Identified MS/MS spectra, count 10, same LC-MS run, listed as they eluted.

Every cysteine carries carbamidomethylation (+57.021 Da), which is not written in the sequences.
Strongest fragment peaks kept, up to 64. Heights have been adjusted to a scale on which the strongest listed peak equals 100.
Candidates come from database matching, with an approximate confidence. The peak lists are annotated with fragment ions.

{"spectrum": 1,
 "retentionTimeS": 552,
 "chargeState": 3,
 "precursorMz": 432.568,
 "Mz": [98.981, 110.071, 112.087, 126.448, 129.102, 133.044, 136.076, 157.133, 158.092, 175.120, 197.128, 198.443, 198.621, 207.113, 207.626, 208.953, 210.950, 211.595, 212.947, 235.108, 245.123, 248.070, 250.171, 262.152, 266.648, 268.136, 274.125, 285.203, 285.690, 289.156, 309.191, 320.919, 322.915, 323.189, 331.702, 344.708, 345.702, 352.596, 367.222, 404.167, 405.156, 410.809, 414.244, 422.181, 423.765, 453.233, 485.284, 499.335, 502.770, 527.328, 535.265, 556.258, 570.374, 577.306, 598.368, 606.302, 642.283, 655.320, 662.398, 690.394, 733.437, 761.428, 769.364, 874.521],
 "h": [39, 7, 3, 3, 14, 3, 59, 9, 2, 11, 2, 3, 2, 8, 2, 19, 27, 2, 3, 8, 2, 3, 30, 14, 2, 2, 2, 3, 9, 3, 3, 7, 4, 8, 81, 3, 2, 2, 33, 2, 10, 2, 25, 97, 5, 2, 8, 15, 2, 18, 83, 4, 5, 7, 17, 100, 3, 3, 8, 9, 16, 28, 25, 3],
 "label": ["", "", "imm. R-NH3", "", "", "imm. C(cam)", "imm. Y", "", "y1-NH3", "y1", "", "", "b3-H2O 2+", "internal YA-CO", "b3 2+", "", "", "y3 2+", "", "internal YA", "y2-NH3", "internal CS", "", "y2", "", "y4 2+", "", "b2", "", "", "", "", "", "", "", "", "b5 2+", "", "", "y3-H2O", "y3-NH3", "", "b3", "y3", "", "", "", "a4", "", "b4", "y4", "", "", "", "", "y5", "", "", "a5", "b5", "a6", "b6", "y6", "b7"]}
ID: RKEIYAICSR 99%

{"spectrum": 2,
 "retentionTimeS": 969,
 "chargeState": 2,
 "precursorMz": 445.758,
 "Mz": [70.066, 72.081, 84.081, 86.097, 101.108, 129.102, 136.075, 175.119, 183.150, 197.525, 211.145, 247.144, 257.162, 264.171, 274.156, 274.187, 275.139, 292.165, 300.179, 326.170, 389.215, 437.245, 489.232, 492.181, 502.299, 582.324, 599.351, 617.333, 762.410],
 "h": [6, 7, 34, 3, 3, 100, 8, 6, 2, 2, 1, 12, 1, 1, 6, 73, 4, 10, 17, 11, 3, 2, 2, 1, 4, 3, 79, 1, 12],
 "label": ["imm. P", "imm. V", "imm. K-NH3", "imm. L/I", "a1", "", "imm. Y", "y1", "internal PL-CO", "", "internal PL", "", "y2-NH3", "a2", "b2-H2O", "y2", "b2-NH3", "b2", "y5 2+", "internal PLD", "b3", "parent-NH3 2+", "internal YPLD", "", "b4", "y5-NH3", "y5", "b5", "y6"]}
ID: KYPLDVR 99%

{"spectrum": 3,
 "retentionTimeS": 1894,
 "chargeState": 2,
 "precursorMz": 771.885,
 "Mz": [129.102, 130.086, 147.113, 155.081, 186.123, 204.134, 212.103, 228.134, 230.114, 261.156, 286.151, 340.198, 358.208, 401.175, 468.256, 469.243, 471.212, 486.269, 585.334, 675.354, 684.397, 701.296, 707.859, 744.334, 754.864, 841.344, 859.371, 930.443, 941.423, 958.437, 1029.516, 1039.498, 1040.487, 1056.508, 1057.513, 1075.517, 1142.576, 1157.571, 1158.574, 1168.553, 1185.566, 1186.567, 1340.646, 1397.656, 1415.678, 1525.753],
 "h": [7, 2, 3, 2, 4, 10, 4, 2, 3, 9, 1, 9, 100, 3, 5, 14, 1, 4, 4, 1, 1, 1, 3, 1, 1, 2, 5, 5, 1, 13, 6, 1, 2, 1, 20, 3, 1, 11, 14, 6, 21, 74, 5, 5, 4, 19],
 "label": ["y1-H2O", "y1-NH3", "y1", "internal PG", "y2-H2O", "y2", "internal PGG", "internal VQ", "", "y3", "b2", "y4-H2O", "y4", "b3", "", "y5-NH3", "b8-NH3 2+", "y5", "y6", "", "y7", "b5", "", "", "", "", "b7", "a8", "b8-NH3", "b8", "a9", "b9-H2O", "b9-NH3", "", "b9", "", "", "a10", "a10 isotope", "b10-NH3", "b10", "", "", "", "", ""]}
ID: ERDNWASVVQPGGK 99%

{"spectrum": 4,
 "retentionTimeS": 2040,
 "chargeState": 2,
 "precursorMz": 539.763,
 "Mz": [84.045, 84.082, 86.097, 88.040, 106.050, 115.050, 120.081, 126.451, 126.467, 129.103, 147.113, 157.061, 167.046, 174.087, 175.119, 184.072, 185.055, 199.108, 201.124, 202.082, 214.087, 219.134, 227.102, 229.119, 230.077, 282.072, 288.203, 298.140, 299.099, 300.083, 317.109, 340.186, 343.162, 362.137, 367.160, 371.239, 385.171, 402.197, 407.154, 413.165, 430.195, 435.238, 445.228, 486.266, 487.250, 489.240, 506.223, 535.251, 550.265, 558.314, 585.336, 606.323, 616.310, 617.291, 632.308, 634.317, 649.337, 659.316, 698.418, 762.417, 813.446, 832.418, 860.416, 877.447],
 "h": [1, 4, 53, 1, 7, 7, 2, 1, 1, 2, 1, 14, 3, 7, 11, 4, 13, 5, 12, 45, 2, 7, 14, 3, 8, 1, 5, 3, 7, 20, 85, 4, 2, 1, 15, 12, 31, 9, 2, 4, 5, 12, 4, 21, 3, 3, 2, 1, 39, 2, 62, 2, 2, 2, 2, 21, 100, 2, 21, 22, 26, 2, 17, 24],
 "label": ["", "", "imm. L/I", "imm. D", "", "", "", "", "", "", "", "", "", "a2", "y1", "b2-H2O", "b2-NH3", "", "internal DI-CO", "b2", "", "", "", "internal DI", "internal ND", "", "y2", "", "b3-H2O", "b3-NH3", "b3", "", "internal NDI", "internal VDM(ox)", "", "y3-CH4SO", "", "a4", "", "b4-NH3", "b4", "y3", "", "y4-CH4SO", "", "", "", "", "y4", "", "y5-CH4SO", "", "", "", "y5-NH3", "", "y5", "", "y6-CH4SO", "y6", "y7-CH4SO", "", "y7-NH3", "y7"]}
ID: SNDIVDM(ox)IR 99%

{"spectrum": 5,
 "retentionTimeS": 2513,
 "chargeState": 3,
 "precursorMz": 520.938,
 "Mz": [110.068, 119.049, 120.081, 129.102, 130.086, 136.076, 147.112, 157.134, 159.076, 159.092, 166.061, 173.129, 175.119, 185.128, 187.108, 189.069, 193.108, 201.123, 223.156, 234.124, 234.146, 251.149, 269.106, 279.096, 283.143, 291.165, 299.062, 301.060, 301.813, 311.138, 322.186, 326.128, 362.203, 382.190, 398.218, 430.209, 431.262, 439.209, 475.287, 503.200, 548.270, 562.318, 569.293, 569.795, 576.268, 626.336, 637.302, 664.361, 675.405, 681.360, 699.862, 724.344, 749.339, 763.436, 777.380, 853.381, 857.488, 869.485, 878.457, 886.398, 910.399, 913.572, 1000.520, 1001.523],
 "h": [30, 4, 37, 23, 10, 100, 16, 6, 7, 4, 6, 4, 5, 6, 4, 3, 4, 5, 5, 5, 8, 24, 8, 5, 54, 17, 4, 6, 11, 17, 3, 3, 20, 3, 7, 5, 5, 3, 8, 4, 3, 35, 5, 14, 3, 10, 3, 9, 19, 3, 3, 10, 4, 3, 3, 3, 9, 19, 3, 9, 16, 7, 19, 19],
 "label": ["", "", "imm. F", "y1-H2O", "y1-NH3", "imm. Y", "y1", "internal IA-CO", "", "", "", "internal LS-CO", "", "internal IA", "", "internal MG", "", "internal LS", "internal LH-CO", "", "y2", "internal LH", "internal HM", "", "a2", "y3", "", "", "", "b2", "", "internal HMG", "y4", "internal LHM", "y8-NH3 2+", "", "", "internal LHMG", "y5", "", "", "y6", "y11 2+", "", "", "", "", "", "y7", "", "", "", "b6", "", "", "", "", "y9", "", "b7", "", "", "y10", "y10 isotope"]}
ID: YFLHMGHLSIAGSK 99%

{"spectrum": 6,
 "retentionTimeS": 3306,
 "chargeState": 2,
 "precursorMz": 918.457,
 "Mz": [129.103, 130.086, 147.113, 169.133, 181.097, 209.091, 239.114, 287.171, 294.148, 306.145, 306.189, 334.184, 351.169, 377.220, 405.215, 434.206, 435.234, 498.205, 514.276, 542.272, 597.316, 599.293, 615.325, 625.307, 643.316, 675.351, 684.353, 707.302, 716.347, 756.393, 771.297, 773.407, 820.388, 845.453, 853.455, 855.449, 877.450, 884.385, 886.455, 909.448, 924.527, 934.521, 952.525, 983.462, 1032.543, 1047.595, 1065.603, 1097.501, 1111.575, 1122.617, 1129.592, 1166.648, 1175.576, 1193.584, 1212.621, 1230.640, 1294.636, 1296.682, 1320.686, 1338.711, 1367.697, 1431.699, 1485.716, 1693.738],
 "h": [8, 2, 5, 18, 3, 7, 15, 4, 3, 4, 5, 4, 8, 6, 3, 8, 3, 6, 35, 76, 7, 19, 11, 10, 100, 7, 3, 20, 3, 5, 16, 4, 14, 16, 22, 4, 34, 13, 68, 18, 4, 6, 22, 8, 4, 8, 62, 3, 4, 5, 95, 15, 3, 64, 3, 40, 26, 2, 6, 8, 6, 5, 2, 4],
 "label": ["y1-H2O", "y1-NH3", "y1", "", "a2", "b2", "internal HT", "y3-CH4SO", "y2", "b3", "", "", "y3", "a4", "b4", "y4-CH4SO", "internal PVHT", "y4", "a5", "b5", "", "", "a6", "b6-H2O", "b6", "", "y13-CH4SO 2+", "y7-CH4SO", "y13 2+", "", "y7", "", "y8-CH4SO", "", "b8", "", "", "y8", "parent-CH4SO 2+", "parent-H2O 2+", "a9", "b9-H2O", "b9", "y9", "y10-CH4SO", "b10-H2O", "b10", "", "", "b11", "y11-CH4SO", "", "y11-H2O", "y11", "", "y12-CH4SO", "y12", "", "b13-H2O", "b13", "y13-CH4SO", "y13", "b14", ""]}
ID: (pyro)-QPPVHTPLVIGSEM(ox)GM(ox)K 99%

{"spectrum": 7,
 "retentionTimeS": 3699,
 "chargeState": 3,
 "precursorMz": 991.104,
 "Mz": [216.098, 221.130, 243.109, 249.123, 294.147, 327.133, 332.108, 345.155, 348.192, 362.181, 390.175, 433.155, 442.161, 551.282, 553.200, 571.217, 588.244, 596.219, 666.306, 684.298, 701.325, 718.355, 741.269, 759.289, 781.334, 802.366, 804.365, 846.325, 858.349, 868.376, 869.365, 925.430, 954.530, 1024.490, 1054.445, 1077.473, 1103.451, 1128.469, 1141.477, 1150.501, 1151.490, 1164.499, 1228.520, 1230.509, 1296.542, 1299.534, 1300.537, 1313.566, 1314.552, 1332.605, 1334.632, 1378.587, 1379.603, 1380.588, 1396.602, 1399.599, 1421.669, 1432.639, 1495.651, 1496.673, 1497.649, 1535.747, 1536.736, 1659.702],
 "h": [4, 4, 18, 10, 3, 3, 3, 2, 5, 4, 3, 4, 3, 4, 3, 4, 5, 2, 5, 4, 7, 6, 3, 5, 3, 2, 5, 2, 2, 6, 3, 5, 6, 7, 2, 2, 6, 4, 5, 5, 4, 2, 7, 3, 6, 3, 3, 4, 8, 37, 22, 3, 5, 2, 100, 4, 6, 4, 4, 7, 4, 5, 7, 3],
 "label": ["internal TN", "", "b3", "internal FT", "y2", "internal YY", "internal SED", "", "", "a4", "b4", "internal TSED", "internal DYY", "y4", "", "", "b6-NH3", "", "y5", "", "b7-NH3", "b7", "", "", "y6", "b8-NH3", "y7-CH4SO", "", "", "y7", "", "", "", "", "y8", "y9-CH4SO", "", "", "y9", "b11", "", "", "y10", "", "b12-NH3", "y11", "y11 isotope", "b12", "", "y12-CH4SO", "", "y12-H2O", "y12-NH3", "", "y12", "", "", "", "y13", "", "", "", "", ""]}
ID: NAGFTNITSEDYYVPASSWSDDEKM(ox)K 99%

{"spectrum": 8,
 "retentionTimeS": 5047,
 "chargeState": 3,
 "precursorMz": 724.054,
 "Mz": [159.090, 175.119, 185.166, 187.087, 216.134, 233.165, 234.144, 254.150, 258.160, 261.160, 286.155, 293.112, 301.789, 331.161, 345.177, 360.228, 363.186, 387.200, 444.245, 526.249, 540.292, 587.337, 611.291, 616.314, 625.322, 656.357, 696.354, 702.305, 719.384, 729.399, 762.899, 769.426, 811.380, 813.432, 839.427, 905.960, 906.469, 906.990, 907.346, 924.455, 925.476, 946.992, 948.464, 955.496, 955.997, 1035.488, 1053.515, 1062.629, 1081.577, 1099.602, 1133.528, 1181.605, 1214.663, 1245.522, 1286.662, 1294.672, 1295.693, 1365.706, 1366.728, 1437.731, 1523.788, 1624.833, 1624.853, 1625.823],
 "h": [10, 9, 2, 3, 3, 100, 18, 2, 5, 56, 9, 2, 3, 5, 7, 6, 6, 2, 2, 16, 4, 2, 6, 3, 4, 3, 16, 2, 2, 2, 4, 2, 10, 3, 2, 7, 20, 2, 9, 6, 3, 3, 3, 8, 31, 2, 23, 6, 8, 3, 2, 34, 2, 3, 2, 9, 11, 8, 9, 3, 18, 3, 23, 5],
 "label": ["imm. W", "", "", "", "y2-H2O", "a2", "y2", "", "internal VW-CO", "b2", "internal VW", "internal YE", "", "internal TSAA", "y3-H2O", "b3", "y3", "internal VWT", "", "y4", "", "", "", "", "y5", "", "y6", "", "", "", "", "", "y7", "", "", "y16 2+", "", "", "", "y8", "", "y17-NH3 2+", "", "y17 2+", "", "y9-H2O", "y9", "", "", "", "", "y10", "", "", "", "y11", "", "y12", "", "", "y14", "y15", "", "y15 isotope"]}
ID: FIVWTSAAIKELDAVYESK 99%

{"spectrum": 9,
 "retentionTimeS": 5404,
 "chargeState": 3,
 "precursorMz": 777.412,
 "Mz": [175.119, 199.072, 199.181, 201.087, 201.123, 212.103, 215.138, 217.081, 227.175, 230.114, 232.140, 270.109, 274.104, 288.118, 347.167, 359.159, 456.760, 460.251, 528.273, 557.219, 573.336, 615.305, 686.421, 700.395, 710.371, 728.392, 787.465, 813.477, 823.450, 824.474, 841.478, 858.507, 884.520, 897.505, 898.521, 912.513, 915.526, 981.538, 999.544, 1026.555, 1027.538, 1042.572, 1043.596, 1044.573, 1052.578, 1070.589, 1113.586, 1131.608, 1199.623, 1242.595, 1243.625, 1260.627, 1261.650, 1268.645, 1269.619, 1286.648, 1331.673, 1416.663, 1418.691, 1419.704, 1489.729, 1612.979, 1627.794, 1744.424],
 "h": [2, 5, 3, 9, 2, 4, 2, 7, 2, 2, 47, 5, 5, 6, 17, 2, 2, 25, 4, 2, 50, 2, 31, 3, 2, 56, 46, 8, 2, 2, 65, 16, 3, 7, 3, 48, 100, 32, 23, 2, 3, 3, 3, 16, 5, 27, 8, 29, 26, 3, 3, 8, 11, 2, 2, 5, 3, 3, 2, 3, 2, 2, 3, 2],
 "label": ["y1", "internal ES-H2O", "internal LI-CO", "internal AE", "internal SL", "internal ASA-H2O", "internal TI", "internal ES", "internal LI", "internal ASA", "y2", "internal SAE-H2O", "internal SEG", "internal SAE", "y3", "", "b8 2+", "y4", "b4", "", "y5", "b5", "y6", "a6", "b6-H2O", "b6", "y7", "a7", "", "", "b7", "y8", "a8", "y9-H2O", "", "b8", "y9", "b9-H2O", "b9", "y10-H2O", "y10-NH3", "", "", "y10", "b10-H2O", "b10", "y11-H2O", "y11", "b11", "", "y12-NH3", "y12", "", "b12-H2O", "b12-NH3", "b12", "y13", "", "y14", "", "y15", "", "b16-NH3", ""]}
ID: ERIESLIASAESEGATILLDGR 98%

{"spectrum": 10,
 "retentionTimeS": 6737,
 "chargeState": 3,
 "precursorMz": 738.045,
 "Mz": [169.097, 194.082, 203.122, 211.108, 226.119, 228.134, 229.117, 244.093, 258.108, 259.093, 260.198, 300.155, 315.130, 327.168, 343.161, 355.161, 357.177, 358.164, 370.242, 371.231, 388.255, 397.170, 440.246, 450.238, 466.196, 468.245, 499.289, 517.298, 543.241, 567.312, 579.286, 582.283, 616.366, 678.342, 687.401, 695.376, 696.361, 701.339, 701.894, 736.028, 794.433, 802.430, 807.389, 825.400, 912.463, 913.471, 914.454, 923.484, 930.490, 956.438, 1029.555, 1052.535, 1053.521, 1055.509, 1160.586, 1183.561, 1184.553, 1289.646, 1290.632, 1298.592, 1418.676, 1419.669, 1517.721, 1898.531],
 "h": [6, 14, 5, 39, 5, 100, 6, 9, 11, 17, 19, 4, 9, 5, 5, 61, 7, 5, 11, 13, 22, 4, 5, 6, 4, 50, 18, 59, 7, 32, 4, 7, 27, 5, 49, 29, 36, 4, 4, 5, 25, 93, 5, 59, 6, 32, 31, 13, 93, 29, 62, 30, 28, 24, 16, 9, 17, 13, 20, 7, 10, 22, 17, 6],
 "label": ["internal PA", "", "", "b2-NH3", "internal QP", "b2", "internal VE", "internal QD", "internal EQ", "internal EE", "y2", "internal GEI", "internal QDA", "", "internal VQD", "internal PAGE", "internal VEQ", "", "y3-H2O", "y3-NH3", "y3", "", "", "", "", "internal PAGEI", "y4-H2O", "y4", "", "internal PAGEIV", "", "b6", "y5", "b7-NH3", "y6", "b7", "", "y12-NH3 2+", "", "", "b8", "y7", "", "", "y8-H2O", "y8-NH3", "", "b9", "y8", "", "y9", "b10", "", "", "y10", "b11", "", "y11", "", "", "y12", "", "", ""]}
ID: VQPAGEIVEEMVQDAVEQLK 99%

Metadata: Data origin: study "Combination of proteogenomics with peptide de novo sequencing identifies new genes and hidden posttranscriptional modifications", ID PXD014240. The material is from Sordaria macrospora. Proteogenomics study refining the genome annotation of the model fungus Sordaria macrospora by combining database searches, six-frame translation and de novo peptide sequencing. Wild-type mycelium was grown in different media (BMM, CM, SWG) and for different times (2 to 7 days) to cover developmental and physiological states, including detection of A-to-I RNA editing events. Recorded for this sample: strain: R19027 (wild type); genotype: wild type; genome: PRJNA391581; material: mycelium; time: 7 days; medium: BMM liquid medium; method: trypsin digestion, pH 8. Proteins were subjected to digestion with trypsin.